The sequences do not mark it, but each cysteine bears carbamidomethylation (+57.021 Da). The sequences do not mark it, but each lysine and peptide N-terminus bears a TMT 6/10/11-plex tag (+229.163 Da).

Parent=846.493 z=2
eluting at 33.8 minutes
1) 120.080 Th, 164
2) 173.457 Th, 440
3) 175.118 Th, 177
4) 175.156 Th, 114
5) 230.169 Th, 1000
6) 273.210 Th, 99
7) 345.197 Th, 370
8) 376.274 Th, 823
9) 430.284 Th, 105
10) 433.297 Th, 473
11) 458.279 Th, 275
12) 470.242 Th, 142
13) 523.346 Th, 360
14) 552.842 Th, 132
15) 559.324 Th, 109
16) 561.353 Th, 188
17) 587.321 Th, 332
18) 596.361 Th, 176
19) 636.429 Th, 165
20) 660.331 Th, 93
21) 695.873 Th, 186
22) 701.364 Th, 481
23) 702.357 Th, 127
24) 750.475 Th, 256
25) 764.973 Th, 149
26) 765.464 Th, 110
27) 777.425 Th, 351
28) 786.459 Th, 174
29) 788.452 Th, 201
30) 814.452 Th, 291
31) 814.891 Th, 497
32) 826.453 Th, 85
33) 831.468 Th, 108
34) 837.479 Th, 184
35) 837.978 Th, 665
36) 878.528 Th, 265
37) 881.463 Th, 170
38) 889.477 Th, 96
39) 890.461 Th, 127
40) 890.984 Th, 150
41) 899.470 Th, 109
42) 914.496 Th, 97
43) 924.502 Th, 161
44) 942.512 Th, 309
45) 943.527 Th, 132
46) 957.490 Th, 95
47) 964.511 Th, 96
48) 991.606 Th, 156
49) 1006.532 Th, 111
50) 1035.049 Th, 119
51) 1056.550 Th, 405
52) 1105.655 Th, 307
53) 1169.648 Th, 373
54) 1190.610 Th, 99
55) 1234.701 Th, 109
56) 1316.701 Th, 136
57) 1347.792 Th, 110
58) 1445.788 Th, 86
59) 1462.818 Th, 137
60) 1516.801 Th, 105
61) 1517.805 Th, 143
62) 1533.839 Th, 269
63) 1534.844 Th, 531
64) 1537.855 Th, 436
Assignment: DLENLQNLFK
Estimated confidence: 99%
Alternative assignments: none in contention
Mods: only the fixed ones
Chemical formula: C71[13C]8H128N16[15N]2O22
Backbone bonds with an ion: 9 of 9
Precursor neutral mass: 1690.971 Da
Ions assigned: 120.080 Imm-F; 230.169 cleaved tag; 345.197 b1; 376.274 y1; 430.284 a2; 458.279 b2; 523.346 y2; 559.324 a3; 587.321 b3; 636.429 y3; 701.364 b4; 750.475 y4; 786.459 a5; 814.452 b5; 837.479 p-H2O²⁺; 837.978 p-NH3²⁺; 878.528 y5; 924.502 b6-H2O; 942.512 b6; 991.606 y6; 1056.550 b7; 1105.655 y7; 1169.648 b8; 1234.701 y8; 1316.701 b9; 1347.792 y9

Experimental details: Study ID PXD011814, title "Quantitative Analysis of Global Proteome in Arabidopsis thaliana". Organism: Arabidopsis thaliana. Conditions of this sample: material: seedling. The digestion used trypsin. Data were collected with HCD fragmentation on Q Exactive.